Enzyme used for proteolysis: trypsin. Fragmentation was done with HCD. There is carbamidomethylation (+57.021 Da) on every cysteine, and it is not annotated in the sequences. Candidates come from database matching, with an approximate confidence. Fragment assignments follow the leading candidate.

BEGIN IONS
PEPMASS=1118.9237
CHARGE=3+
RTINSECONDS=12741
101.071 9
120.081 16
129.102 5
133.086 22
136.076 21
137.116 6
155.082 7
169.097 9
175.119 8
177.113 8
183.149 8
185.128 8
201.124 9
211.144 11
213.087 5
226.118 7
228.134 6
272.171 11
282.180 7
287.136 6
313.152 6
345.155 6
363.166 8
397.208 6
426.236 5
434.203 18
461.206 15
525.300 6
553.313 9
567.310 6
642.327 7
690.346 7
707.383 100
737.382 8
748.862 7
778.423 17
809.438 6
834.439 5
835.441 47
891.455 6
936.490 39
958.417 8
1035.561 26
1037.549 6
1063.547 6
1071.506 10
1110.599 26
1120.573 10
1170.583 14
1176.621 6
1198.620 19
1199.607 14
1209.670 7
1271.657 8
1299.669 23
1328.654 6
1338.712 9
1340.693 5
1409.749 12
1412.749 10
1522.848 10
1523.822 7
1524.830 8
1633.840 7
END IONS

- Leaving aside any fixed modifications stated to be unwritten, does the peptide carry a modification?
  None to report.

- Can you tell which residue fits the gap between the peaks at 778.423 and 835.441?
  With a residue mass of 57.021, glycine (G) matches the gap of 57.018.

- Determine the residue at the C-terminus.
  Arginine (R).

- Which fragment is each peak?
  707.38 y7; 835.44 y9; 936.49 y10; 1035.56 y11; 1299.67 y13; 136.08 immonium Y; 1198.62 y12; 434.20 b4; 778.42 y8; 120.08 immonium F; 1170.58 b12; 272.17 y2; 1412.75 y14; 1071.51 b11; 169.10 internal AP; 201.12 internal VT; 553.31 y5; 101.07 immonium Q; 175.12 y1; 363.17 b3; 185.13 internal AL; 958.42 b10; 282.18 internal PAL; 226.12 internal GPA; 155.08 internal GP; 1328.65 b14; 345.16 b3-H2O; 287.14 internal SQA; 313.15 internal PSGA; 525.30 internal PSGALV; 426.24 internal PSGAL; 213.09 internal PD

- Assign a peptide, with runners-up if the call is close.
  FSQAPDPSGALVTGPALYGLLTYVTGAPGPPSPR
Certainty: very strong

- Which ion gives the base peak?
  It is y7 at m/z 707.383: the last 7 residues (PGPPSPR), charge 1+.

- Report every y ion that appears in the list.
  y1, y2, y5, y7, y8, y9, y10, y11, y12, y13 and y14.